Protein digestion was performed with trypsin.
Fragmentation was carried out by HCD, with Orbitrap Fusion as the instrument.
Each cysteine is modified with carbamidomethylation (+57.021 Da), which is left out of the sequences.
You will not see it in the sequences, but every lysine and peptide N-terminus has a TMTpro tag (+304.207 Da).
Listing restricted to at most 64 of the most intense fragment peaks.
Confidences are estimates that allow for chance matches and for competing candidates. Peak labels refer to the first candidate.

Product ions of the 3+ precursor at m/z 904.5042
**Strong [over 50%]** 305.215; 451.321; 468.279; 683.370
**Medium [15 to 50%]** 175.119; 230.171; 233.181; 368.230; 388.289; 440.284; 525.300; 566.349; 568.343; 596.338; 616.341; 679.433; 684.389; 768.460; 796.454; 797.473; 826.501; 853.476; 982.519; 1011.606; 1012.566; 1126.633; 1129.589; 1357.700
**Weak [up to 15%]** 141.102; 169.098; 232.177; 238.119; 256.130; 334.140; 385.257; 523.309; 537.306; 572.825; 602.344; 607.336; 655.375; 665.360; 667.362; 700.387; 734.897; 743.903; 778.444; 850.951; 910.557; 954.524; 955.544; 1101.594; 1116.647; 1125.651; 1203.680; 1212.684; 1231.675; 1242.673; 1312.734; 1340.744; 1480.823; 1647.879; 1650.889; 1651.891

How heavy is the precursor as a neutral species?
It comes to 2710.491 Da, via (m/z − 1.00728) × 3.

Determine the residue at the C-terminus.
Arginine, written R.

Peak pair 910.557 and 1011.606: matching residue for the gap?
That is a gap of 101.049, so it matches threonine (T) (residue mass 101.048).

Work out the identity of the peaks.
y1 (175.119), y3 (385.257), y6 (684.389), y7 (797.473), y8 (910.557), y9 (1011.606), y10 (1126.633), y12 (1312.734), y14 (1480.823), b8++ (537.306), b9++ (572.825), b10 (1231.675), b10++ (616.341), b12++ (700.387), b13++ (743.903), b15++ (850.951), y3-NH3 (368.230), y6-NH3 (667.362), b10-H2O++ (607.336), b13-H2O++ (734.897), a10 (1203.680), int(ASP-H2O) (238.119), int(ASP) (256.130), tag ion (305.215)

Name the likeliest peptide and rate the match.
  ARPAAQSSASPASVDTLLPAMPLR - 99%

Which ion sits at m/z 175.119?
The signal at m/z 175.119 corresponds to y1, namely the last residue (R), charge 1+.

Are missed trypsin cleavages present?
The peptide contains none.